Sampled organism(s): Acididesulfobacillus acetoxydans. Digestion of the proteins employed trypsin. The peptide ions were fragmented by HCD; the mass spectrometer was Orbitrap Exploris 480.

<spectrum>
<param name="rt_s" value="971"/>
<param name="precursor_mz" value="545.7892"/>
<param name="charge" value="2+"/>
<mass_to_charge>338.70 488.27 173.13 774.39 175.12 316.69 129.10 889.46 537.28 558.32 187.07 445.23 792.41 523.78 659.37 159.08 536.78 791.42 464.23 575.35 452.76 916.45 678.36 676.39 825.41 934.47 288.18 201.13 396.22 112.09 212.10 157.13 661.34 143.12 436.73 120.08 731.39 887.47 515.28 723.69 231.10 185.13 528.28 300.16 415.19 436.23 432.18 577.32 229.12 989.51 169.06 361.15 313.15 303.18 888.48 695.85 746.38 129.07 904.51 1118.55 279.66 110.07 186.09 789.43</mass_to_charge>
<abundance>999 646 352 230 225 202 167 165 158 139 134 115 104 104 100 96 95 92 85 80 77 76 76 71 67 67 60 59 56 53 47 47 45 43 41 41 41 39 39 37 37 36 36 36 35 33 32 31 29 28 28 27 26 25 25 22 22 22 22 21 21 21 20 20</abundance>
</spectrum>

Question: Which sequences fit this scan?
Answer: DAIDTPFRR [secure]

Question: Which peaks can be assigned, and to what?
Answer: y1+ = 175.12, y4+ = 575.35, y4++ = 288.18, y5+ = 676.39, y5++ = 338.70, y6+ = 791.42, y6++ = 396.22, y7+ = 904.51, y7++ = 452.76, y8++ = 488.27, b2+ = 187.07, b3+ = 300.16, b4+ = 415.19, b8+ = 916.45, y4-NH3+ = 558.32, y4-NH3++ = 279.66, y5-NH3+ = 659.37, y6-NH3+ = 774.39, b2-H2O+ = 169.06, a2+ = 159.08, p-H2O++ = 536.78, p-NH3++ = 537.28, internal AI-CO = 157.13, internal AI = 185.13, internal ID = 229.12, R-NH3 immonium = 112.09, F immonium = 120.08
Further peaks fit a co-eluting peptide: TVPNTLSMAR/2 at m/z 545.29, with b2+ = 201.13, y4+ = 464.23, y5+ = 577.32, y6+ = 678.36, y7+ = 792.41, y8+ = 889.46